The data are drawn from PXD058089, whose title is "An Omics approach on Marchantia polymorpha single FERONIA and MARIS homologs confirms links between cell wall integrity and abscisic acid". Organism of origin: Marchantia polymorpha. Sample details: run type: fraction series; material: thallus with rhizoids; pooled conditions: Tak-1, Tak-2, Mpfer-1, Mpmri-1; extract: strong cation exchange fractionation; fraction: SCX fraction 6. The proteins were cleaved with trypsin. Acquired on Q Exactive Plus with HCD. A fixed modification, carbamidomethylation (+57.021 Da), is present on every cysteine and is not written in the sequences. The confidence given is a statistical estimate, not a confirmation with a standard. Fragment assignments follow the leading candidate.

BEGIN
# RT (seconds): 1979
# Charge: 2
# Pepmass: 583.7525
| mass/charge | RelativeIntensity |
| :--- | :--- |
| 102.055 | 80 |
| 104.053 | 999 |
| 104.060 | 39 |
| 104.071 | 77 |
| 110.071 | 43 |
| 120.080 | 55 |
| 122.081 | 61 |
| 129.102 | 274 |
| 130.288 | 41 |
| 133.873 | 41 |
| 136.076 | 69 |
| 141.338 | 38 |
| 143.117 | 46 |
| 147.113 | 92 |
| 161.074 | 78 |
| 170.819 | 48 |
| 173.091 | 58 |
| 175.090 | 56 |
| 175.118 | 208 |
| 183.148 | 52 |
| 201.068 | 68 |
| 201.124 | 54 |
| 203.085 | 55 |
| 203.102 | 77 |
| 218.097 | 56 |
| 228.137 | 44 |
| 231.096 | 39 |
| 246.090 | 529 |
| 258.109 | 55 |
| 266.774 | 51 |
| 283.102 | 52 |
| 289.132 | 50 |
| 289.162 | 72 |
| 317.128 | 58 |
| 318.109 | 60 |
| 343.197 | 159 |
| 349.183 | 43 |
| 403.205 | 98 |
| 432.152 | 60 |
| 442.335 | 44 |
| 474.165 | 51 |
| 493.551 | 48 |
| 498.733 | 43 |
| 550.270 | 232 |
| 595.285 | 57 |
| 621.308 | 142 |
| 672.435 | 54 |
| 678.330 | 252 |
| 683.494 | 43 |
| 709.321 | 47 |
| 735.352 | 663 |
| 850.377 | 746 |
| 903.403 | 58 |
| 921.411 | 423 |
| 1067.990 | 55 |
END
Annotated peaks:
104.053,imm M
120.080,imm F
175.090,MA-28 internal
175.118,y1
203.085,MA internal
218.097,a3
246.090,b3
289.132,a4
289.162,y2
317.128,b4
318.109,MAD internal
403.205,y3
432.152,b5
550.270,y4
621.308,y5
678.330,y6
735.352,y7
850.377,y8
903.403,y9-18
921.411,y9
Candidates:
1. GGMADGGAFNNR (prob. 99%)
Modified residues: none; Elemental formula: C46H71N17O17S; Calculated monoisotopic mass: 1165.4935 Da; Mass error: -2.6 ppm; Cleavages seen: 9 of 11; Neutral mass: 1165.490 Da; Residues the ladder does not order: G1-M3